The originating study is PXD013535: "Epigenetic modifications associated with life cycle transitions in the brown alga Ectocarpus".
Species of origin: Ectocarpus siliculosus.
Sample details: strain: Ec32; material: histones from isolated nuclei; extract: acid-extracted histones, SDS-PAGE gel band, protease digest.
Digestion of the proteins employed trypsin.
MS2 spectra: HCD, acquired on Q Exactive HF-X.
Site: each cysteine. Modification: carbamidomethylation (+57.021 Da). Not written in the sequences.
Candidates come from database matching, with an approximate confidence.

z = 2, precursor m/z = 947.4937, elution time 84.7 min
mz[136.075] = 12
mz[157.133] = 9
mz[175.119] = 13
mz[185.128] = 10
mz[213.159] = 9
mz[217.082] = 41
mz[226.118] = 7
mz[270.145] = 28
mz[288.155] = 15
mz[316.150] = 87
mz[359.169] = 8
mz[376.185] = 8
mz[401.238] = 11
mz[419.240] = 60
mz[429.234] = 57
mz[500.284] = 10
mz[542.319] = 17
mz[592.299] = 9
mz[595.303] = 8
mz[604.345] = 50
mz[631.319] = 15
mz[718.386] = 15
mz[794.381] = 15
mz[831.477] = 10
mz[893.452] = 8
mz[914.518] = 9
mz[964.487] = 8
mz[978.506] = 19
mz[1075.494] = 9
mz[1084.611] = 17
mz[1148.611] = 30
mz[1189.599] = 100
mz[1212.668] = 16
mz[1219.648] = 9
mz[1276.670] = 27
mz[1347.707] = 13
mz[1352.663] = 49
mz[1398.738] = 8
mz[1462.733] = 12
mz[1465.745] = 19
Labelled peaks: 136.075 is Imm-Y | 175.119 is y1 | 213.159 is internal VI | 217.082 is b2 | 226.118 is internal PQ | 288.155 is a3 | 316.150 is b3 | 401.238 is a4 | 419.240 is y3 | 429.234 is b4 | 542.319 is b5 | 595.303 is y10 2+ | 631.319 is y5 | 794.381 is y6 | 893.452 is y7 | 964.487 is y8 | 1189.599 is y10 | 1352.663 is y11 | 1465.745 is y12
Peptide candidates:
1) SEVIIYPQAVYPDPFR - 0.99
Calculated monoisotopic mass: 1892.9672 Da
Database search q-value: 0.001
Protein: Glutamine synthetase (Esi_0188_0004, D7FPA6)
Protein's organism: Ectocarpus siliculosus
Precursor neutral mass: 1892.973 Da
Order taken from the database: S1-E2, P7-Q8, P12-D13, P14-F15